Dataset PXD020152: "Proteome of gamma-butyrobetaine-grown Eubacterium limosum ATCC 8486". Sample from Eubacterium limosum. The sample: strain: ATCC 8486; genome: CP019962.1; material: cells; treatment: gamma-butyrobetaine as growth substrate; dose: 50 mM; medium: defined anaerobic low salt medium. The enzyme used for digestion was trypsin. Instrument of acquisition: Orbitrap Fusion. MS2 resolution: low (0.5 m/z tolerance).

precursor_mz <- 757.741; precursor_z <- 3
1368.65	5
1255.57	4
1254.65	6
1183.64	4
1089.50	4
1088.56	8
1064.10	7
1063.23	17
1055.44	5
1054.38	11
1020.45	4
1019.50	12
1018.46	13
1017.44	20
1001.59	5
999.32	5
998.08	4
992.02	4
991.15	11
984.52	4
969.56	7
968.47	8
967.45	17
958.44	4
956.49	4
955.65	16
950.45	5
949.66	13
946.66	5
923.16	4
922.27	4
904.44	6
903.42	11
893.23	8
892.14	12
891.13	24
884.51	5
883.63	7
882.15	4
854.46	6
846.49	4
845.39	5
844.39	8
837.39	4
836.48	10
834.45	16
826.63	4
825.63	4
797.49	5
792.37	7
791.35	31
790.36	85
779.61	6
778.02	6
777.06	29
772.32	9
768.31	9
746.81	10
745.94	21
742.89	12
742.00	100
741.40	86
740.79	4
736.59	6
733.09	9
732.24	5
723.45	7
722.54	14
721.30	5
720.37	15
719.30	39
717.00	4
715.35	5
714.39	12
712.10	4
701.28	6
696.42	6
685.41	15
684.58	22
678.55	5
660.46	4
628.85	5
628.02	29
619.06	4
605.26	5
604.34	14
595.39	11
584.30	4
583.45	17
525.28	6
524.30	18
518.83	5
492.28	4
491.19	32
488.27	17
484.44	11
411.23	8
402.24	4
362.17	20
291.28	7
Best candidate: TPIVIATTGLSEANLADIEAGSK
Probability correct: 99%
Mods: none | Calculated mass: 2270.2006 Da | Share of listed intensity explained: 58% | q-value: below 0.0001 | From protein: 4-hydroxy-tetrahydrodipicolinate reductase (dapB, A0AAC9QUP7) | Protein positions: 80-102 | Organism: Eubacterium limosum | Order not fixed by the main ion series: T1-V4, S11-E12, G21-S22
Peak assignments:
- y4, 362.17
- y5 +E, 491.19
- y6 +I, 604.34
- y7 +D, 719.30
- y8 +A, 790.36
- y9 +L, 903.42
- y10 +N, 1017.44
- y11 +A, 1088.56
- b4, 411.23
- b5 +I, 524.30
- b6 +A, 595.39
- b7 +T, 696.42
- b8 +T, 797.49
- b9 +G, 854.46
- b10 +L, 967.45
- b10++, 484.44
- b12 +SE, 1183.64
- b13 +A, 1254.65
- b13++, 628.02
- b14 +N, 1368.65
- b15++ +L, 741.40
- b16++ +A, 777.06
- b17++ +D, 834.45
- b18++ +I, 891.13
- b19++ +E, 955.65
- b20++ +A, 991.15
- b22++ +GS, 1063.23
- y7-H2O, 701.28
- y8-H2O, 772.32
- b9-H2O, 836.48
- b12-H2O++, 583.45
- y5 iso1, 492.28
- b5 iso1, 525.28
- y6 iso1, 605.26
- y7 iso1, 720.37
- y8 iso1, 791.35
- b9-H2O iso1, 837.39
- y9 iso1, 904.44
- b10 iso1, 968.47
- y10 iso1, 1018.46
- y11 iso1, 1089.50
- b13 iso1, 1255.57